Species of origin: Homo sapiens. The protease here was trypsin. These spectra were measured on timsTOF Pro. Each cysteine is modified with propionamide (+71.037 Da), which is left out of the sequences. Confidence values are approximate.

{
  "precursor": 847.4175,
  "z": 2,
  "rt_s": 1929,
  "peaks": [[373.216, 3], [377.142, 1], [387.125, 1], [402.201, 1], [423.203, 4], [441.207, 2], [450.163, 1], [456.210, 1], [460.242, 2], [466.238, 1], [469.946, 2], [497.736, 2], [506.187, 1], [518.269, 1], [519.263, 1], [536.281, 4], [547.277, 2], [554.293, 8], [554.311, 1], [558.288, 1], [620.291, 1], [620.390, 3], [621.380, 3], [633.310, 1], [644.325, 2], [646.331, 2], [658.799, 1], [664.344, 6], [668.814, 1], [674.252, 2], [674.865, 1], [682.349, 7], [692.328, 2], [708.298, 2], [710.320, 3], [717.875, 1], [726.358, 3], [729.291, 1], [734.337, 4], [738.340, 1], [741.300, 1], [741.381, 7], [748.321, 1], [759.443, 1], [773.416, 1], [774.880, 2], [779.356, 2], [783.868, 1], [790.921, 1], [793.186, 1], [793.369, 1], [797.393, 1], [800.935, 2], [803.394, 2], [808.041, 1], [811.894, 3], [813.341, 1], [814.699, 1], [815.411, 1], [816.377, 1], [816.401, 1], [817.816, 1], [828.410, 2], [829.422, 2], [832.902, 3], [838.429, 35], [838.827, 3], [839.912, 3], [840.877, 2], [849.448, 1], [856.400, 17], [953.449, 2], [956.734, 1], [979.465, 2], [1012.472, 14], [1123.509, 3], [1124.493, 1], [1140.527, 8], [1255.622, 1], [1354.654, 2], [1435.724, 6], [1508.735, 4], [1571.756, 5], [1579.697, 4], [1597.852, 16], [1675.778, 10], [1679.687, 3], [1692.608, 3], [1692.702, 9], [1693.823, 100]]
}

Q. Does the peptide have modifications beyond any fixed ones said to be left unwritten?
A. None.

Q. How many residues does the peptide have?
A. It has 17 residues.

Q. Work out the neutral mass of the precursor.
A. Subtract 1.00728 from the m/z and multiply the result by 2: 1692.820 Da.

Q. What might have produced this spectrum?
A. AGGGPTLQCPPPSSPEK
Match confidence: 0.99

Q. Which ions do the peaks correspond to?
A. 423.203 [b6-18] | 441.207 [b6] | 460.242 [y4] | 497.736 [y9-18^2] | 536.281 [b7-18] | 547.277 [y5] | 554.293 [b7] | 644.325 [y6] | 664.344 [b8-18] | 682.349 [b8] | 726.358 [y13^2] | 741.381 [y7] | 774.880 [y15-17^2] | 803.394 [y16-17^2] | 811.894 [y16^2] | 838.429 [y8] | 856.400 [b9] | 953.449 [b10] | 1012.472 [y9] | 1123.509 [y10-17] | 1140.527 [y10] | 1354.654 [y12] | 1508.735 [y14] | 1693.823 [precursor]

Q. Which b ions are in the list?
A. b6, b7, b8, b9 and b10.

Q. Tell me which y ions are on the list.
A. y4, y5, y6, y7, y8, y9, y10, y12, y13, y14 and y16.

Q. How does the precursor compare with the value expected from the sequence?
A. theoretical_mz=847.4143; error=+3.7 ppm.